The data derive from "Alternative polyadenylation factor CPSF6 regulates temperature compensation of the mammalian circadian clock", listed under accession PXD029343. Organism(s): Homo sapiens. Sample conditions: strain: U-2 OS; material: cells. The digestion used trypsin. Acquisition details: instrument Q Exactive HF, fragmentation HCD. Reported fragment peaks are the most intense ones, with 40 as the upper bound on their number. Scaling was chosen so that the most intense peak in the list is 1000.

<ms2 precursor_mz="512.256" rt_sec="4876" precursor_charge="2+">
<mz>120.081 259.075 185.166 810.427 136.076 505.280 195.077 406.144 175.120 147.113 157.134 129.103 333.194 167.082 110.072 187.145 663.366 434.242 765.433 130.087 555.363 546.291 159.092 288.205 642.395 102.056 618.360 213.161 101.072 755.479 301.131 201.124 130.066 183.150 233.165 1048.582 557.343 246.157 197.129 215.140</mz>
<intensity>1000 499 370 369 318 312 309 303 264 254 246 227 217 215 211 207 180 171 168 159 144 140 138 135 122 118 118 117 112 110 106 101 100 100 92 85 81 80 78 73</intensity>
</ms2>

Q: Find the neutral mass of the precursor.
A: Neutral mass = 2 × (m/z − 1.00728) = 1022.497 Da.

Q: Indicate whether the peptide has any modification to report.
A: Yes, modified as follows: cyclisation to pyroglutamate on the N-terminus and oxidation on M2.

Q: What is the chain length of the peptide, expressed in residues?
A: 8 residues.

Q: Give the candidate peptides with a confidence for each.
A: [Gln->pyro-Glu]-QM[Oxidation]FLATWK (0.99)

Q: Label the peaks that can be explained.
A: imm(Q) (101.072), imm(F) (120.081), y1-H2O (129.103), y1-NH3 (130.087), y1 (147.113), imm(W) (159.092), b2-CH4SO (195.077), b2 (259.075), y2 (333.194), b3 (406.144), y3 (434.242), y4 (505.280), y5 (618.360), y6 (765.433)

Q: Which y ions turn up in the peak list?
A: y1, y2, y3, y4, y5 and y6.

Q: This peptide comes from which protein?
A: AP-1 complex subunit beta-1 (AP1B1, Q10567), residues 844 to 851.

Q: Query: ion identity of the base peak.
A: m/z 120.081 is identified as imm(F), representing the immonium ion of phenylalanine.